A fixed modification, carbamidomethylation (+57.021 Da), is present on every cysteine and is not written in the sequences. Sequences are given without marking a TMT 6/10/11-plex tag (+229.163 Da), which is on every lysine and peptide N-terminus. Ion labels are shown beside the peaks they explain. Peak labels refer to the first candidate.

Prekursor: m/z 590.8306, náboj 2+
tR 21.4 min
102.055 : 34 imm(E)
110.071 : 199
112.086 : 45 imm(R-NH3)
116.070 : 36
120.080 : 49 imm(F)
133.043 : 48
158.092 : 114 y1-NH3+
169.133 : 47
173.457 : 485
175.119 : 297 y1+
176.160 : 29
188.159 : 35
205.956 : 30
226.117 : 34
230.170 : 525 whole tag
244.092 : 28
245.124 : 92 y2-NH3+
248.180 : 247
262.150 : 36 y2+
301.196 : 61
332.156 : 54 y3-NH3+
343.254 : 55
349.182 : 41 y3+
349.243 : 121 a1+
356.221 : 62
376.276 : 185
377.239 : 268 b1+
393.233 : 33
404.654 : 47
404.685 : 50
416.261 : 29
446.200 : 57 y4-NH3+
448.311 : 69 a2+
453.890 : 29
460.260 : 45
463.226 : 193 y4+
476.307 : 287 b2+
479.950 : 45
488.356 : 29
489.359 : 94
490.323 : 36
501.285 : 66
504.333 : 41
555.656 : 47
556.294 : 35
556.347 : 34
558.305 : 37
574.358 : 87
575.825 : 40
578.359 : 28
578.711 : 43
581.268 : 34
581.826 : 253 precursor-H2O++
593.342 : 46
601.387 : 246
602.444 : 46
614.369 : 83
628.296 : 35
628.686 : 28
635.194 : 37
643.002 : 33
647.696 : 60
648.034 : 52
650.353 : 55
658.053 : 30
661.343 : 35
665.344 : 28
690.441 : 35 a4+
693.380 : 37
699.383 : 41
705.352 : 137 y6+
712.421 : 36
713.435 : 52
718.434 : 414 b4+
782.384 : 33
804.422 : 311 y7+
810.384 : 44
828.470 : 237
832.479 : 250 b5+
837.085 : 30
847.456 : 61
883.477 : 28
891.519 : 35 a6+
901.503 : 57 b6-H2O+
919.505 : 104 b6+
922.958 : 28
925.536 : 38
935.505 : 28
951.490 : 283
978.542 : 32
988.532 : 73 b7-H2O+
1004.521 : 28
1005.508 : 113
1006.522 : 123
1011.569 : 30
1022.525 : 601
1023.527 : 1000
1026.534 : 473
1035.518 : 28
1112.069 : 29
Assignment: FVLENSSR
Estimated probability: 0.99
Could also be: none close
Formula: C49[13C]4H86N13[15N]O16; Intensity explained: 37%; Backbone bonds with an ion: 6 of 7; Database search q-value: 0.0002; Protein: Engulfment and cell motility protein 3 (ELMO3, Q96BJ8); Protein positions: 385-392; Neutral mass: 1179.647 Da; Order not shown by the fragments: L3-E4

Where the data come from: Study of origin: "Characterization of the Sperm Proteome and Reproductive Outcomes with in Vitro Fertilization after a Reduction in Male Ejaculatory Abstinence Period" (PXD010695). Sample source (organism): Homo sapiens. The sample: material: sperm from semen; clinical group: normal. The digestion used trypsin. Fragmentation was carried out by HCD, with Orbitrap Fusion as the instrument.